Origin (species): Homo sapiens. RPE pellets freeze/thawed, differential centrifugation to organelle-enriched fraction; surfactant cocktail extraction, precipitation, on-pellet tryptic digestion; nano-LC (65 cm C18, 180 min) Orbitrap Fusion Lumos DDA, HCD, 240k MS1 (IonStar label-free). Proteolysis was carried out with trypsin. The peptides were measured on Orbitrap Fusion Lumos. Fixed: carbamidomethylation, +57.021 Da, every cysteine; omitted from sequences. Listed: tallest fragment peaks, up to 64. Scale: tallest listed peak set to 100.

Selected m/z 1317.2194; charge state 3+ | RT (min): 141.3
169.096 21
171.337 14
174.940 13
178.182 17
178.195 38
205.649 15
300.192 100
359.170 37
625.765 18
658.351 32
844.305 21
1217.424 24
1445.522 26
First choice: GCHESCLDEEVEGQGFCSGPGWDPVTGWGTPNFPAL
Confidence in the match: possible
Alternative assignments: none in contention
Neutral mass: 3948.636 Da
Marked peaks:
y3 300.192
int. PNF 359.170
y6 658.351
b12 1445.522
b10 1217.424
b7 844.305
int. PA 169.096